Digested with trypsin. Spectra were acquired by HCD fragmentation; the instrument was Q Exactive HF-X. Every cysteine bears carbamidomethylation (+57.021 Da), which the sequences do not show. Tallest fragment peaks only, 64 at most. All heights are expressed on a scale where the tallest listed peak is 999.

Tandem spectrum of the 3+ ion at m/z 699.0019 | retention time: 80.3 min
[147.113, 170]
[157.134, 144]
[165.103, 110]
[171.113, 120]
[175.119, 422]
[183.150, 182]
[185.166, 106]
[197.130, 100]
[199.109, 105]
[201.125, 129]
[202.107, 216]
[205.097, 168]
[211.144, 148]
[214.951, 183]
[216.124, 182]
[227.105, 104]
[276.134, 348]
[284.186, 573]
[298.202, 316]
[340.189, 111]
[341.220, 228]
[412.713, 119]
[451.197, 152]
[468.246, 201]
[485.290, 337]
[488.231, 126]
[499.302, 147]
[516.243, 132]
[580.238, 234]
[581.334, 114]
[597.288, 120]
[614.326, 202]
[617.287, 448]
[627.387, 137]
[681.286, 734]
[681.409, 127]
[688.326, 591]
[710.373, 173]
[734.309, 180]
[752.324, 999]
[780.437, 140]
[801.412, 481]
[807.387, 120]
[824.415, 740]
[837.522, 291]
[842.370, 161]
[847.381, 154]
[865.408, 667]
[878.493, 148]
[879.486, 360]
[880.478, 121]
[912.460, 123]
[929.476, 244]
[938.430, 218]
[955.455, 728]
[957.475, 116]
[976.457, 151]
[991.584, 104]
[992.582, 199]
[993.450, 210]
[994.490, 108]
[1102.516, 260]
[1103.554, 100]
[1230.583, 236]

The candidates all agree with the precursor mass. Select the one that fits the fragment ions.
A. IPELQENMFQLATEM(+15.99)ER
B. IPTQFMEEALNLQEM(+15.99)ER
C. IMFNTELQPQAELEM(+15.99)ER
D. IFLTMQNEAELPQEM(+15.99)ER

IPELQENMFQLATEM(+15.99)ER, option A. b and y ions matched: 14 for A, 5 for B, 3 for C and 3 for D.

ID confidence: 0.98
Peaks accounted for:
y6 752.324
b7 824.415
y5 681.286
b8 955.455
y7 865.408
y6-CH4SO 688.326
y7-CH4SO 801.412
y5-CH4SO 617.287
y1 175.119
internal FQ 276.134
b9 1102.516
b10 1230.583
y4 580.238
b8-NH3 938.430
internal PELQ 468.246
a2 183.150
y6-H2O 734.309
b6 710.373
y3 451.197
b2 211.144
y4-CH4SO 516.243
y8-H2O++ 488.231
internal PELQE 597.288
b7-NH3 807.387
b5 581.334
b3 340.189
internal PE-CO 199.109
internal PE 227.105